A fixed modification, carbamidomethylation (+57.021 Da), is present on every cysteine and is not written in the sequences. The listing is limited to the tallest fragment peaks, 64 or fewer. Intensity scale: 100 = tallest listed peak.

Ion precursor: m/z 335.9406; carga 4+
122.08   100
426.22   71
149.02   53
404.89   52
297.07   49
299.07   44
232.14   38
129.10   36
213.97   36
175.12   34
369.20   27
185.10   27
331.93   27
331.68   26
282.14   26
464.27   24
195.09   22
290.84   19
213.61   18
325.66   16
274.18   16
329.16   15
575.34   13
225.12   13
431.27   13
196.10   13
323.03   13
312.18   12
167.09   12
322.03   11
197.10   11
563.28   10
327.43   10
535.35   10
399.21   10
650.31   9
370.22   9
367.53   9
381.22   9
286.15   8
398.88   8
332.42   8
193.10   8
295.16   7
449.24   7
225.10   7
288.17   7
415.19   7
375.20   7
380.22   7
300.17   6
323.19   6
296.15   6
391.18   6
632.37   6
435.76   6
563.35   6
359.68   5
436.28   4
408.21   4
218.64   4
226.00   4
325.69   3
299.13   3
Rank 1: KLRGHVSHGHGR - high
Modified residues: none
Elemental formula: C56H93N25O14
Calculated mass: 1339.7334 Da
Share of listed intensity explained: 40%
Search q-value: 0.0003
Source protein: Large ribosomal subunit protein uL15 (Rpl27a, P14115)
Protein positions: 10-21
Protein's organism: Mus musculus
Residues whose order the peaks leave open: L2-G4
What each peak is:
* 175.12 = y1
* 185.10 = y3 2+
* 213.61 = y4 2+
* 232.14 = y2
* 282.14 = y5 2+
* 288.17 = b5-NH3 2+
* 296.15 = y8 3+
* 325.66 = y6 2+
* 331.68 = precursor-NH3 4+
* 331.93 = precursor-NH3 4+ isotope
* 369.20 = y3
* 375.20 = y7 2+
* 381.22 = b7-NH3 2+
* 404.89 = y11 3+
* 426.22 = y4
* 464.27 = LRGH internal
* 563.28 = y5
* 575.34 = b5-NH3
* 650.31 = y6

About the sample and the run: The biological source of the sample is Mus musculus. Sample details: material: testis lysate; time: 17-18 days postpartum; treatment: anti-DICER immunoprecipitation; extract: immunoprecipitate, on-bead trypsin digest. Cleavage enzyme: trypsin. Setup: Q Exactive HF-X, HCD.